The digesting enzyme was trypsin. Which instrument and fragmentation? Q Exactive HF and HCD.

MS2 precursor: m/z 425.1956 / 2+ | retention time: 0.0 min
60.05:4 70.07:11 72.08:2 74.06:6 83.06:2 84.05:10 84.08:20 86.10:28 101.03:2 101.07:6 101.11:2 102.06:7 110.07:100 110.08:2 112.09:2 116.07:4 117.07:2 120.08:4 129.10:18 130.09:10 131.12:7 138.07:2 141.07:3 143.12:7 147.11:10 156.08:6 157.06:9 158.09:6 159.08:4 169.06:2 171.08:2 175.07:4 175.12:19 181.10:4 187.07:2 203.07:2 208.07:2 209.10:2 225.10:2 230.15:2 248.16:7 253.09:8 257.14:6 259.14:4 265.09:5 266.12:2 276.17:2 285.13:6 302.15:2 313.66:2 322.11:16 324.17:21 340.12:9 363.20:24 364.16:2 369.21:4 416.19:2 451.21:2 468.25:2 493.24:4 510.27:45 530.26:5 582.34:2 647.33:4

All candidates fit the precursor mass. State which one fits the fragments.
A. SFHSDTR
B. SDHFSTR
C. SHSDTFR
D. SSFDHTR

B
Matched b and y ions stand at 2 for A, 8 for B, 2 for C and 3 for D.

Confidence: 98%
Labelled peaks:
mz,ion
60.05,a1
74.06,imm(T)
110.07,imm(H)
112.09,imm(R-NH3)
120.08,imm(F)
158.09,y1-NH3
175.07,a2
175.12,y1
203.07,b2
225.10,int. DH-CO
253.09,int. DH
257.14,int. HF-CO
259.14,y2-NH3
276.17,y2
285.13,int. HF
322.11,b3-H2O
324.17,y5^2
340.12,b3
363.20,y3
416.19,precursor-H2O^2
493.24,y4-NH3
510.27,y4
647.33,y5